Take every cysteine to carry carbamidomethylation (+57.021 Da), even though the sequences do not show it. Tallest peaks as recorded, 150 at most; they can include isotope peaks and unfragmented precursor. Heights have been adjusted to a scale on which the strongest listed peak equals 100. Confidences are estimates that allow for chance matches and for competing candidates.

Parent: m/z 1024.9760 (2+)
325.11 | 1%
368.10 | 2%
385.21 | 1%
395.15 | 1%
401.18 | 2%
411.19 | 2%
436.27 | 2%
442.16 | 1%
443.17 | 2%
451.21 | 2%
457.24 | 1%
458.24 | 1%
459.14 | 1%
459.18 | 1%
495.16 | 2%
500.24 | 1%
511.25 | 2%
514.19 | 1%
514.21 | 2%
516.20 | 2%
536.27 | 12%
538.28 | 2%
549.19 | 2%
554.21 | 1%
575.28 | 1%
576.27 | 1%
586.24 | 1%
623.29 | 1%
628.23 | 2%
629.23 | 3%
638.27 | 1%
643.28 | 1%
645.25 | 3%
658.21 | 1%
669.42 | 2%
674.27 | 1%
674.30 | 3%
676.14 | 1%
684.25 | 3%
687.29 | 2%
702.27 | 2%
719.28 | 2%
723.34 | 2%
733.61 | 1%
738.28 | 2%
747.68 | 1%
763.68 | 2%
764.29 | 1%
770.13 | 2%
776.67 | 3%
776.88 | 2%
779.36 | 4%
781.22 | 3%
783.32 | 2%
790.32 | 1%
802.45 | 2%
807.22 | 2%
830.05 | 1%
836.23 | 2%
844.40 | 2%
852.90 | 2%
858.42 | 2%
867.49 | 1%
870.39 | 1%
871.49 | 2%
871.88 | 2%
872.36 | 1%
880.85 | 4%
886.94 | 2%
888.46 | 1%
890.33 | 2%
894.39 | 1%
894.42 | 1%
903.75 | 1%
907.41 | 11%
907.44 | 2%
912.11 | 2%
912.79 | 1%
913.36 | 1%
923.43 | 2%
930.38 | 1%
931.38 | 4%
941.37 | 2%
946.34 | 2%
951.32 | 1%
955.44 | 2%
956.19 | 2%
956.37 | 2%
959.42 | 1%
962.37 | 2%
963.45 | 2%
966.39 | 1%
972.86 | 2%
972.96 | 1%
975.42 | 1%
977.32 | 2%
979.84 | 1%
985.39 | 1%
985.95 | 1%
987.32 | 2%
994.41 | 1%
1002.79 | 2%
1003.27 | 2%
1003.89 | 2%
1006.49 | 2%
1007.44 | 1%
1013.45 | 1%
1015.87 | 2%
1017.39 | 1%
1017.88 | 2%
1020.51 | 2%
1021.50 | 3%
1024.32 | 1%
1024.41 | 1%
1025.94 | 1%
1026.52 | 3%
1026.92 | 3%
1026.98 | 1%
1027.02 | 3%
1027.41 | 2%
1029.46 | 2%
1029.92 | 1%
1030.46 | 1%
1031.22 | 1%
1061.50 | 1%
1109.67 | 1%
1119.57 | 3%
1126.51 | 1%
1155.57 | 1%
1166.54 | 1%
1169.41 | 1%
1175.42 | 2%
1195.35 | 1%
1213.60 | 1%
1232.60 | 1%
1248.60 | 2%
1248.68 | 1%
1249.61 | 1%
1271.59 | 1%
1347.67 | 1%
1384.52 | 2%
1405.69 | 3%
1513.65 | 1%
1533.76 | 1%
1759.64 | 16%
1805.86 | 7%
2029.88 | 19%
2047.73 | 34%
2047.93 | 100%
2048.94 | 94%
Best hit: NETGGGEGVEVLQNEPYEK
Certainty: very high
Formula: C86H133N23O35
Theoretical neutral mass: 2047.9334 Da
Precursor error: +2.0 ppm
Explained intensity: 32%
Cleavages seen: 12 of 18
Peak assignments:
ion	m/z
b5-NH3+	442.16
b5+	459.18
b6+	516.20
y4+	536.27
b7-NH3+	628.23
b7+	645.25
b8-H2O+	684.25
b8+	702.27
y6+	779.36
b9-H2O+	783.32
y16-NH3++	844.40
y16++	852.90
y17-H2O++	894.42
y7+	907.41
b10-NH3+	913.36
b10+	930.38
y18-NH3++	959.42
y8+	1020.51
y8+ M+1	1021.50
b11+	1029.46
b11+ M+1	1030.46
y9+	1119.57
y10+	1248.60
y10+ M+1	1249.61
y11+	1347.67
b15+	1513.65
y13+	1533.76
y17+	1805.86
precursor+	2048.94

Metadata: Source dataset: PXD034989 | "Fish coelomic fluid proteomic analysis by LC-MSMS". Digestion enzyme: trypsin. Source instrument: timsTOF Pro.